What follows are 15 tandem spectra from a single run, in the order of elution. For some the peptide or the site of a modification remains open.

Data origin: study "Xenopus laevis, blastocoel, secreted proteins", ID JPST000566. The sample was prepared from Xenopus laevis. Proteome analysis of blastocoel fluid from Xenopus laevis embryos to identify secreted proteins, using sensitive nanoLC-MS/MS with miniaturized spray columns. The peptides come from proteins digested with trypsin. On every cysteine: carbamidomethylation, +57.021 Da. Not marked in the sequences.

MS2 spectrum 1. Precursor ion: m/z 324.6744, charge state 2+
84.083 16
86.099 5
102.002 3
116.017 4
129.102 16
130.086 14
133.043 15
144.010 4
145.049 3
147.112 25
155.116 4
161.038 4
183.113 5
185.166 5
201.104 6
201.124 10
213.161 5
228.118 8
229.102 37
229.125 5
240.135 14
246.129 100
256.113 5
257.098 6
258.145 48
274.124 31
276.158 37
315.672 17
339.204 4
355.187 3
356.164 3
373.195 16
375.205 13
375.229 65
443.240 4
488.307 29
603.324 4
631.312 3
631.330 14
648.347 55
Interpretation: no reliable match

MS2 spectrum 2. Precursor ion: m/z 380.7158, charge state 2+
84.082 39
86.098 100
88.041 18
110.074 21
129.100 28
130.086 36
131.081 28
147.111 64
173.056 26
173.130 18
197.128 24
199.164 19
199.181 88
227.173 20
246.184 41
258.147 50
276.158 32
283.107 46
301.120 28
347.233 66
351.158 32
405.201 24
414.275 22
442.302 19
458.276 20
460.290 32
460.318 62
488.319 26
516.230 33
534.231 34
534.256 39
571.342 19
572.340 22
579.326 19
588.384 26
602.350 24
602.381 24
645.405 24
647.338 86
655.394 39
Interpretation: DGQLTVK (very likely)
Intensity explained: 43%
Backbone bonds with an ion: 6 of 6
Annotated peaks:
147.111: y1 +K
246.184: y2 +V
347.233: y3 +T
460.318: y4 +L
588.384: y5 +Q
645.405: y6 +G
173.056: b2 +DG
301.120: b3 +Q
130.086: y1-NH3
442.302: y4-H2O
571.342: y5-NH3
283.107: b3-H2O
88.041: a1
84.082: immonium K-NH3
86.098: immonium L/I

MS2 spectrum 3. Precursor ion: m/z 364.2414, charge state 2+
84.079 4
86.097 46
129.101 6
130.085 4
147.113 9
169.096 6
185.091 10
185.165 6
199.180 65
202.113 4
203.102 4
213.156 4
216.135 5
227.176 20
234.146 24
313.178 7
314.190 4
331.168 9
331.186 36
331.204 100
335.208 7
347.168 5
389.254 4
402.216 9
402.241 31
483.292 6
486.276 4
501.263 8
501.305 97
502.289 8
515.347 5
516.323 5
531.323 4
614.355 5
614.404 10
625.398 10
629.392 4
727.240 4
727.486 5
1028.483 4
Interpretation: LIVAPSK (near certain)
Intensity explained: 74%
Backbone bonds with an ion: 6 of 6
Annotated peaks:
147.113: y1 +K
234.146: y2 +S
331.204: y3 +P
402.241: y4 +A
501.305: y5 +V
614.404: y6 +I
227.176: b2 +LI
129.101: y1-H2O
130.085: y1-NH3
216.135: y2-H2O
313.178: y3-H2O
483.292: y5-H2O
199.180: a2
169.096: int. AP
185.091: int. PS
84.079: immonium K-NH3
86.097: immonium L/I

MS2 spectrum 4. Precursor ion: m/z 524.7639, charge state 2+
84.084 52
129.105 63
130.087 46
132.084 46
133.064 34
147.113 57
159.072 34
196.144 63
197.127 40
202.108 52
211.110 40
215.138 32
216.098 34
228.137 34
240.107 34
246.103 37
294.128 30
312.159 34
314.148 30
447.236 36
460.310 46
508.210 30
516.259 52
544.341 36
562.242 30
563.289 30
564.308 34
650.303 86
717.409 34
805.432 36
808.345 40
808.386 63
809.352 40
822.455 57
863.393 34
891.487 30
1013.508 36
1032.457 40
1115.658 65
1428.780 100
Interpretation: EDNTELTVK (very likely)
Intensity explained: 15%
Backbone bonds with an ion: 2 of 8
Annotated peaks:
147.113: y1 +K
460.310: y4 +LTV
129.105: y1-H2O
130.087: y1-NH3
516.259: prec-NH3++

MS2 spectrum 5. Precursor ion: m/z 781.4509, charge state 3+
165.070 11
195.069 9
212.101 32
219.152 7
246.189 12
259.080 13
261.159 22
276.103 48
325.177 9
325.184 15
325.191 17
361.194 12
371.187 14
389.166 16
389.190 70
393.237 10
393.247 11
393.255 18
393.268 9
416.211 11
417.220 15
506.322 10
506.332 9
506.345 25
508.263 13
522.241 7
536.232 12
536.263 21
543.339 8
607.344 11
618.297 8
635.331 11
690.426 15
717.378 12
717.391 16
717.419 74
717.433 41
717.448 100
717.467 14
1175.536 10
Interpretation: unknown

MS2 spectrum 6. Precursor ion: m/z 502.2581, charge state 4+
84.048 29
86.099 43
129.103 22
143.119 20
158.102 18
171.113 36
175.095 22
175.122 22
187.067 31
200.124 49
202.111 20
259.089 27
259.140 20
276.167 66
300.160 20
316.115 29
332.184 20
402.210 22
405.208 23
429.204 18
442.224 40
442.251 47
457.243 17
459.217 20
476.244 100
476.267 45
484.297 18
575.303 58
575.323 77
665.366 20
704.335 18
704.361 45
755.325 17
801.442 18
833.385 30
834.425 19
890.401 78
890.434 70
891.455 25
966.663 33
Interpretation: no reliable match
Seems to contain ions of: LGEEVAETR [z=2] - b2 171.113, y1 175.122, y2 276.167, b3 300.160, y3 405.208, b4 429.204, y4 476.244, y5 575.323, y6 704.361, y8 890.434

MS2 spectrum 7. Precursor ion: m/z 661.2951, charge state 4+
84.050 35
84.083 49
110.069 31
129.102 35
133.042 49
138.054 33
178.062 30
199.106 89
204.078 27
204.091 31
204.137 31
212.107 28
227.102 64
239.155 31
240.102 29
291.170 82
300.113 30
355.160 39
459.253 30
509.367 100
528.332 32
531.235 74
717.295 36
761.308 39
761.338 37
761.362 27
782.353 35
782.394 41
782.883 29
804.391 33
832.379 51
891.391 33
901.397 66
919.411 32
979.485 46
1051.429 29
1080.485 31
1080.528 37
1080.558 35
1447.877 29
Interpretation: VRCDETASCPEQETCCRLVSGK (very likely)
Intensity explained: 44%
Backbone bonds with an ion: 10 of 21
Annotated peaks:
204.137: y2 +GK
291.170: y3 +S
979.485: y8
1080.528: y9 +T
782.353: y13++
531.235: b4
761.338: b6 +ET
832.379: b7 +A
919.411: b8 +S
717.295: b12++
129.102: y1-H2O
239.155: b2-NH3
901.397: b8-H2O
355.160: int. PEQ
84.083: immonium K-NH3
133.042: immonium C(cam)

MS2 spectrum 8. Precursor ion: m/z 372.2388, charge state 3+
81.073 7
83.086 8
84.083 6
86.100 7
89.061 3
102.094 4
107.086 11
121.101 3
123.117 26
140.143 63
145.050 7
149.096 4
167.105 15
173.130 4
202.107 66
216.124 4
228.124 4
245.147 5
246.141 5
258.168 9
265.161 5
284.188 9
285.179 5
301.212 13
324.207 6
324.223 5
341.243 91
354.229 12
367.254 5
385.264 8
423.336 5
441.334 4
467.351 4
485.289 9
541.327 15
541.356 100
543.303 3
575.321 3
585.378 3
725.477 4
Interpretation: unknown

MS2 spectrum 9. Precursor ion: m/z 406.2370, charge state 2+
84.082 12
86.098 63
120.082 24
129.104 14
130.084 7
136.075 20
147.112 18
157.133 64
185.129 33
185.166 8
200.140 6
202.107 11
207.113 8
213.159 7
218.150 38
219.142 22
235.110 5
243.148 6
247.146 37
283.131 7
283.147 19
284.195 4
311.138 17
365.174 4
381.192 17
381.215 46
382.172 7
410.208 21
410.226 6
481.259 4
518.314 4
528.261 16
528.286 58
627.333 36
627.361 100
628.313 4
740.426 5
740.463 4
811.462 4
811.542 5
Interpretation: ALVFYAK (very likely)
Intensity explained: 82%
Backbone bonds with an ion: 6 of 6
Annotated peaks:
147.112: y1 +K
218.150: y2 +A
381.215: y3 +Y
528.286: y4 +F
627.361: y5 +V
740.426: y6 +L
185.129: b2 +AL
284.195: b3 +V
129.104: y1-H2O
130.084: y1-NH3
200.140: y2-H2O
157.133: a2
811.462: prec
185.166: int. LV-CO
207.113: int. YA-CO
213.159: int. LV
235.110: int. YA
247.146: int. VF
283.147: int. FY-CO
311.138: int. FY
382.172: int. FYA
410.208: int. VFY
84.082: immonium K-NH3
86.098: immonium L/I
120.082: immonium F
136.075: immonium Y

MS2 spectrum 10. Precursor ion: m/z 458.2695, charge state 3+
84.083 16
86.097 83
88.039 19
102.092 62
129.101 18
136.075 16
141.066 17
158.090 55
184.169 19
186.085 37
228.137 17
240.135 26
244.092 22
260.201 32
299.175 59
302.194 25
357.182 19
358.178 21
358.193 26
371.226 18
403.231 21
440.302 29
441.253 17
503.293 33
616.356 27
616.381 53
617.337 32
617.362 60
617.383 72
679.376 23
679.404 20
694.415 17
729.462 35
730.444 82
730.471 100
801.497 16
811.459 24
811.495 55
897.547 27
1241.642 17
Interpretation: unidentified

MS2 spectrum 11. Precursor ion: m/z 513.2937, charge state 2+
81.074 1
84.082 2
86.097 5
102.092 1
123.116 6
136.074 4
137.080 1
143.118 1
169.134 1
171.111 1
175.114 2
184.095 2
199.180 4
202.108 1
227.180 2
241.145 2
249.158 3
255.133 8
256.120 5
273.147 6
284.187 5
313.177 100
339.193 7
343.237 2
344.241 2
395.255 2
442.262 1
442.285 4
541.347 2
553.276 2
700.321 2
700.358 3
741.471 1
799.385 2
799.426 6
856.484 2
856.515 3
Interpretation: IIVFYSQR (very likely)
Intensity explained: 13%
Backbone bonds with an ion: 3 of 7
Annotated peaks:
553.276: y4
700.358: y5 +F
799.426: y6 +V
227.180: b2 +II
199.180: a2
86.097: immonium L/I
136.074: immonium Y

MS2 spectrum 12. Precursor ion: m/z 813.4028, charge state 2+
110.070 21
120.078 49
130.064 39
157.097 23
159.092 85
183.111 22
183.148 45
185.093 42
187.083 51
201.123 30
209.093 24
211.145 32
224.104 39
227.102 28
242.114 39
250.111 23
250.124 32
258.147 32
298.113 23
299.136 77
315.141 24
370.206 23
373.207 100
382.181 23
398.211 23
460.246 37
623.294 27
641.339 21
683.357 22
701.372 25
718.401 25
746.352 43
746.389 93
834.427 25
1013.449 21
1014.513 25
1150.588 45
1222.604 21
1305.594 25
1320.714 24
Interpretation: no confident match

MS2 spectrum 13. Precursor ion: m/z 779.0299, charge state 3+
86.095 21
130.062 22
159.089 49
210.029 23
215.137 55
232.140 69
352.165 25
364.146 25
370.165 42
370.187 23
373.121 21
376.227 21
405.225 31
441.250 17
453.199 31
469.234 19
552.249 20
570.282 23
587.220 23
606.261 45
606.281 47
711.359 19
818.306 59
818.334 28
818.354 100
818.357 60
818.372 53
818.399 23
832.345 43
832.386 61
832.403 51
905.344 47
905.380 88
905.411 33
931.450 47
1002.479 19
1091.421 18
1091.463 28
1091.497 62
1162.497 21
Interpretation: EIPGSQVTFDVAWSPDCVDGR (very likely)
Intensity explained: 41%
Backbone bonds with an ion: 7 of 20
Annotated peaks:
232.140: y2 +GR
606.261: y5 +CVD
818.354: y7 +PD
905.380: y8 +S
453.199: y8++
1091.463: y9 +W
1162.497: y10 +A
711.359: b7
215.137: a2
364.146: int. TFD
373.121: int. PDC
570.282: int. PGSQVT
587.220: int. PDCVD
86.095: immonium L/I
159.089: immonium W

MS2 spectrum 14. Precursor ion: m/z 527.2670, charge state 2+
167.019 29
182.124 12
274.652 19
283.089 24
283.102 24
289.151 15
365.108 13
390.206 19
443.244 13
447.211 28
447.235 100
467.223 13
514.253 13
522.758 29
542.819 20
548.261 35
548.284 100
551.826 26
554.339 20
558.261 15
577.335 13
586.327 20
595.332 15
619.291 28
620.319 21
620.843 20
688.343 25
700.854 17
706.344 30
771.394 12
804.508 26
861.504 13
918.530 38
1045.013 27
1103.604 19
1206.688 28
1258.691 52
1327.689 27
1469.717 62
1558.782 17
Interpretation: unidentified

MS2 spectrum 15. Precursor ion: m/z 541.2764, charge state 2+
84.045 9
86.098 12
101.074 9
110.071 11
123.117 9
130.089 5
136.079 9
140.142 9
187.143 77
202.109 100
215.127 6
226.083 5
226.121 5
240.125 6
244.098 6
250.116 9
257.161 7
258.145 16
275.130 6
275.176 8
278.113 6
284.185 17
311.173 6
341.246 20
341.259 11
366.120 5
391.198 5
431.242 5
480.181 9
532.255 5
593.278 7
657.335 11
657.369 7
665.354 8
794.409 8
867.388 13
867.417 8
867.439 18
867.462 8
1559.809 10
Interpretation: unknown